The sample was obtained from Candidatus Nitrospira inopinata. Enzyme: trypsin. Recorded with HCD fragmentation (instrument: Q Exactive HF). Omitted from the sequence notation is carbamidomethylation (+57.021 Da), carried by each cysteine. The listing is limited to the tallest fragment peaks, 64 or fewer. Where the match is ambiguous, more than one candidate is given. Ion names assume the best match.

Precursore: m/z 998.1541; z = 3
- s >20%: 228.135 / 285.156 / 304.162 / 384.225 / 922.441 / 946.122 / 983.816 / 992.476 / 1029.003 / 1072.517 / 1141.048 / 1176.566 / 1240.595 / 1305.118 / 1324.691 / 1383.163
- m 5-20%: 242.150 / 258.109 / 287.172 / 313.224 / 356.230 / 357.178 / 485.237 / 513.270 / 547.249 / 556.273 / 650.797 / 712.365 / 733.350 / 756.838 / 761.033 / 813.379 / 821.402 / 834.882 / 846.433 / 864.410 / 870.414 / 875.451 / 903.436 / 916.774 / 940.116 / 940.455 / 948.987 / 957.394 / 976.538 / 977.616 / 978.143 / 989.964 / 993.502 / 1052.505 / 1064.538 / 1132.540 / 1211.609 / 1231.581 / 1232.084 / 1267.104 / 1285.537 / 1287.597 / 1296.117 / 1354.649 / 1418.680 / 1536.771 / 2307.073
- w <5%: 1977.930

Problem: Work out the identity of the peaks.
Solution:
* 304.162 = y2+
* 1141.048 = y19++
* 285.156 = b3+
* 1072.517 = y18++
* 1305.118 = y22++
* 1176.566 = y20++
* 946.122 = y25+++
* 1240.595 = y21++
* 228.135 = b2+
* 1324.691 = y11+
* 922.441 = y24+++
* 1383.163 = y24++
* 384.225 = b4+
* 992.476 = prec-NH3+++
* 1029.003 = y17++
* 733.350 = y6+
* 1536.771 = y13+
* 357.178 = int VEQ
* 993.502 = y8+
* 1232.084 = y21-NH3++
* 1211.609 = y10+
* 1418.680 = y25++
* 1064.538 = y9+
* 846.433 = y7+
* 875.451 = y15++
* 948.987 = y16++
* 1296.117 = y22-H2O++
* 1354.649 = y23++
* 834.882 = b15++
* 1132.540 = y19-NH3++
* 712.365 = b7+
* 903.436 = y23+++
* 356.230 = a4+
* 1231.581 = y21-H2O++
* 513.270 = b5+
* 650.797 = b12++
* 258.109 = int EQ
* 547.249 = y4+

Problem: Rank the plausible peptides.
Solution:
#1 [+43.0058]-IAGVEQAHSCFGRPDIFAFISVQDER | good, 85%
#2 none of these | speculative, 15%